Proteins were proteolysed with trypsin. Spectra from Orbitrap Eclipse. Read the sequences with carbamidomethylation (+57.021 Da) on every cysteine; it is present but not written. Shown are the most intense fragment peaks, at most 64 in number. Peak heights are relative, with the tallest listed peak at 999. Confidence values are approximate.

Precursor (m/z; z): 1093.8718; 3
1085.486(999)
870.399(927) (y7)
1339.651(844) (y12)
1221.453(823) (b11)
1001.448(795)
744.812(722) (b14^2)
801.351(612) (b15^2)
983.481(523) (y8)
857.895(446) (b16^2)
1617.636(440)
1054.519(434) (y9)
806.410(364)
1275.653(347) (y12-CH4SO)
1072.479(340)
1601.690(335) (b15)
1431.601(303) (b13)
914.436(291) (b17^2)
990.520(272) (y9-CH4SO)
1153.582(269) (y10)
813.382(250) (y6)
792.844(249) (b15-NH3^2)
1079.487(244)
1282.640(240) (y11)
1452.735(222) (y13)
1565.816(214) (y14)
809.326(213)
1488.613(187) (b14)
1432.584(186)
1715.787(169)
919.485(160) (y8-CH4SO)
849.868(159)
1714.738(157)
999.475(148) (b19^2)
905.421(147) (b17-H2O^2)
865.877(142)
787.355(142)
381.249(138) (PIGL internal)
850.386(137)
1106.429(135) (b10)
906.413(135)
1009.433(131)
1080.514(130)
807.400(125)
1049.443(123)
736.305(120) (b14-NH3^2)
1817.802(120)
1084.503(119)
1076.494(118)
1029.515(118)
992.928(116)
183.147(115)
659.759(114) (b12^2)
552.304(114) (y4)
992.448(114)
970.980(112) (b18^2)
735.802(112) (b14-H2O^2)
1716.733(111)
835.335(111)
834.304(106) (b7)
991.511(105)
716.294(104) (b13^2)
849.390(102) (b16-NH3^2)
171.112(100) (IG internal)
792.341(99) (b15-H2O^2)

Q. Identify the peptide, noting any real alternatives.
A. SANYCHTSQGDPIGLILLGEVALGNM(ox)YELK
Certainty: very strong

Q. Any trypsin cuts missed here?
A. Zero missed sites.